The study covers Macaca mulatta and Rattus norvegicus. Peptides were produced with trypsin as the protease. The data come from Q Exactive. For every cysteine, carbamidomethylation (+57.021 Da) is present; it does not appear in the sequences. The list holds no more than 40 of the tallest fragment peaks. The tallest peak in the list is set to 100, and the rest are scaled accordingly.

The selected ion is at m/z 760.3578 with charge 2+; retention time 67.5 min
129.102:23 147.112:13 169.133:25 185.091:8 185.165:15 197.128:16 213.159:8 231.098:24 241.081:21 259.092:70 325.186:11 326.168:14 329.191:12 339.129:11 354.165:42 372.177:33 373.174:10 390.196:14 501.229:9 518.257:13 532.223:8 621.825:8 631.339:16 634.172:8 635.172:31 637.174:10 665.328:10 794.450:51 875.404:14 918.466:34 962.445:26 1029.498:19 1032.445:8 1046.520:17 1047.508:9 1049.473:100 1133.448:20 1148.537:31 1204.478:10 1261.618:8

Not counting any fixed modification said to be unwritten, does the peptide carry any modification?
Negative.

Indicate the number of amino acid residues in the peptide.
Number of residues: 13.

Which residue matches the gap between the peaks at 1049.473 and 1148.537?
A difference of 99.064 is observed; it matches valine (V), residue mass 99.068.

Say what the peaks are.
147.112 y1 +K
390.196 y3 +QD
518.257 y4 +Q
631.339 y5 +L
875.404 y7 +DE
962.445 y8 +S
1049.473 y9 +S
1148.537 y10 +V
1261.618 y11 +L
259.092 b2 +EE
372.177 b3 +L
129.102 y1-H2O
373.174 y3-NH3
501.229 y4-NH3
1032.445 y9-NH3
241.081 b2-H2O
354.165 b3-H2O
231.098 a2
185.165 int. LV-CO
213.159 int. LV

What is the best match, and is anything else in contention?
EELVSSDELQQDK
Confidence: 99%
Other contenders: none

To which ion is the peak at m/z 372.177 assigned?
That's b3 at m/z 372.177, in other words the first 3 residues (EEL), charge 1+.

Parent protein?
Oxidation resistance protein 1 (OXR1, A0A5F7ZXG1, Macaca mulatta), residues 350 to 362 (not unique: other genes encoding it, 1).